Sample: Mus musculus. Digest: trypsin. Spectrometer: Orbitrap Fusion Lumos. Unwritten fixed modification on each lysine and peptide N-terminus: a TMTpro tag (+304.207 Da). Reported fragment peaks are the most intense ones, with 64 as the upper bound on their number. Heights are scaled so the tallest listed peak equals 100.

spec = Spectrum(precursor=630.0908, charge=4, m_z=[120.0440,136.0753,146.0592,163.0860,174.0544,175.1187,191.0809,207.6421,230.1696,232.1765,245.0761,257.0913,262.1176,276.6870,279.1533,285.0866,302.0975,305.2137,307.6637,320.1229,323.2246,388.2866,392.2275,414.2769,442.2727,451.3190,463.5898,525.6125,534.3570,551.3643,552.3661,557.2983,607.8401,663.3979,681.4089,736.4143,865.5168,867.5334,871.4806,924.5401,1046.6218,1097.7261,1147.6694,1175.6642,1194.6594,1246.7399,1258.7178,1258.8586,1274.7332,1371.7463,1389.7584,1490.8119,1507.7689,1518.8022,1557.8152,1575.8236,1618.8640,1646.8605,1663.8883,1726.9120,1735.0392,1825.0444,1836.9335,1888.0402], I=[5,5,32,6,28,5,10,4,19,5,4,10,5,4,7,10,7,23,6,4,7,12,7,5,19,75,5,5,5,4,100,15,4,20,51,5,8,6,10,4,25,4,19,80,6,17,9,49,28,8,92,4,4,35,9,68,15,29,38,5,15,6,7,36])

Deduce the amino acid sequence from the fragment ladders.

Neutral precursor mass: 2516.334 Da, from m/z 630.0908 at charge 4+.

y ions: C-terminus first, starting mass water plus a proton (19.018):
y1 451.3190: +432.3012 = K(+304.21)
y2 552.3661: +101.0471 = T
y3 681.4089: +129.0428 = E
y4 871.4806: +190.0717 = W(+3.99)
Last y ion to MH+: 1645.86 = an unassigned stretch

Start at 1.007 (a proton) and follow the b series from the N-terminus:
b1 442.2727: +441.2654 = H with the terminal +304.21
b2 557.2983: +115.0256 = D
b4 1046.6218: +489.3235 = perhaps G + K(+304.21) (order unknown)
b5 1175.6642: +129.0424 = E
b6 1274.7332: +99.0690 = V
b7 1389.7584: +115.0252 = D
b8 1518.8022: +129.0438 = E
b9 1575.8236: +57.0214 = G
b10 1646.8605: +71.0369 = A
b11 1836.9335: +190.0730 = W(+3.99)
Taking water and the last b ion from MH+ leaves 662.40 = an unassigned stretch

That gives HD[489.3235 Da]EVDEGAW[Trp->Kynurenin]ETK; these steps do not settle the rest.

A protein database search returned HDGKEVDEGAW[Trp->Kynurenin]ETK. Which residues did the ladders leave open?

GK[TMTpro] accounts for the 489.3235 gap (calc. 489.324).
The peptide's calculated mass is 2516.333 Da.

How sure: good
Peak identities: {"552.3661": "y2", "1389.7584": "b7", "1175.6642": "b5", "451.3190": "y1", "1575.8236": "b9", "681.4089": "y3", "1518.8022": "b8", "1646.8605": "b10", "1274.7332": "b6", "1046.6218": "b4", "305.2137": "tag ion", "663.3979": "y3-H2O", "442.2727": "b1", "1147.6694": "a5", "1246.7399": "a6", "557.2983": "b2", "1618.8640": "a10", "871.4806": "y4", "1557.8152": "b9-H2O", "1371.7463": "b7-H2O", "302.0975": "DEG internal", "1836.9335": "b11", "279.1533": "b2²⁺", "307.6637": "b3²⁺", "414.2769": "a1", "262.1176": "AW[Trp->Kynurenin] internal", "534.3570": "y2-H2O", "320.1229": "W[Trp->Kynurenin]E internal", "276.6870": "y2²⁺", "245.0761": "DE internal", "1490.8119": "a8"}